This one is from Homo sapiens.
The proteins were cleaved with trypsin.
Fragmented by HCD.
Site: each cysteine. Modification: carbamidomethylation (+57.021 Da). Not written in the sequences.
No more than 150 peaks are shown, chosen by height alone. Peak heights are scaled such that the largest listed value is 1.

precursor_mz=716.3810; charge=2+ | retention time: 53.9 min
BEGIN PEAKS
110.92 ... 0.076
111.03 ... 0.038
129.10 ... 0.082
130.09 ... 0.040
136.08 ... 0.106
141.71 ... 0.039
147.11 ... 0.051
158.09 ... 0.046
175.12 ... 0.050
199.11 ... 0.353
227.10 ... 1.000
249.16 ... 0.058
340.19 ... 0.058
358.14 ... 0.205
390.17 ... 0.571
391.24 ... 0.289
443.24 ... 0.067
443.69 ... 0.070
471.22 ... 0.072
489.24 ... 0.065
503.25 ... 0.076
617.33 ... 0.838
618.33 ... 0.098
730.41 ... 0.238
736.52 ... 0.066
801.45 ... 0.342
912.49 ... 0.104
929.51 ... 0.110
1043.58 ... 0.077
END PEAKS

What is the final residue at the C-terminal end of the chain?
Lysine [K].

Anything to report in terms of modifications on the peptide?
No modification to report.

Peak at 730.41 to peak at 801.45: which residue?
Gap of 71.04 observed, consistent with residue mass 71.04 for alanine (A).

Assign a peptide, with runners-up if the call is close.
PEYLQALPEMLK
How sure: 0.99

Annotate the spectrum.
129.10 is y1-H2O+ | 130.09 is y1-NH3+ | 136.08 is immonium Y | 147.11 is y1+ | 199.11 is a2+ | 227.10 is b2+ | 340.19 is int. LPE | 358.14 is int. PEM | 390.17 is b3+ | 391.24 is y3+ | 471.22 is int. LPEM | 503.25 is b4+ | 617.33 is y5+ | 618.33 is y5+ isotope | 730.41 is y6+ | 801.45 is y7+ | 912.49 is b8+ | 929.51 is y8+

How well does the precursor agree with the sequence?
Calculated m/z 716.3812 implies an error of -0.3 ppm.

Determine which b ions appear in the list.
b2, b3, b4 and b8.